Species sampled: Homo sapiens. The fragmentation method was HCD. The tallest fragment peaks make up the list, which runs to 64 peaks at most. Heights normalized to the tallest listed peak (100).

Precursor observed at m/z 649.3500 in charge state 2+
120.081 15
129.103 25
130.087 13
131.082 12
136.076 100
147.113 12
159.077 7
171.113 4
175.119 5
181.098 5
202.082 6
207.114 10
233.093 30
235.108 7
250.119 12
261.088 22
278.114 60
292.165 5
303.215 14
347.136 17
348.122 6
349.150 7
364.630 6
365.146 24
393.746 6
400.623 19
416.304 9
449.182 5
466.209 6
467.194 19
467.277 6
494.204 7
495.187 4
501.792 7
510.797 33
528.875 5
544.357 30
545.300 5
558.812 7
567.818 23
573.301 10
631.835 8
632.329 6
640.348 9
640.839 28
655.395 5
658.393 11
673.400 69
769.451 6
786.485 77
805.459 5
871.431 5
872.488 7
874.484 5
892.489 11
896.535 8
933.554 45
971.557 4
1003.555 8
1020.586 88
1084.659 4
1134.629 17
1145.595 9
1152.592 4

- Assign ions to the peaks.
  147.113 is y(1)+ | 303.215 is y(2)+ | 544.357 is y(4)+ | 673.400 is y(5)+ | 786.485 is y(6)+ | 393.746 is y(6)++ | 933.554 is y(7)+ | 467.277 is y(7)++ | 1020.586 is y(8)+ | 510.797 is y(8)++ | 1134.629 is y(9)+ | 567.818 is y(9)++ | 278.114 is b(2)+ | 365.146 is b(3)+ | 129.103 is y(1)-H2O+ | 130.087 is y(1)-NH3+ | 655.395 is y(5)-H2O+ | 1003.555 is y(8)-NH3+ | 501.792 is y(8)-H2O++ | 558.812 is y(9)-H2O++ | 261.088 is b(2)-NH3+ | 347.136 is b(3)-H2O+ | 348.122 is b(3)-NH3+ | 494.204 is b(4)-H2O+ | 495.187 is b(4)-NH3+ | 250.119 is a(2)+ | 640.348 is p-H2O++ | 640.839 is p-NH3++ | 202.082 is int(NS) | 207.114 is int(SF-CO) | 235.108 is int(SF) | 349.150 is int(NSF) | 120.081 is Imm-F | 136.076 is Imm-Y

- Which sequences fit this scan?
  YNSFLEQLRK
Estimated probability: 99%

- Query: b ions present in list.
  b2 and b3.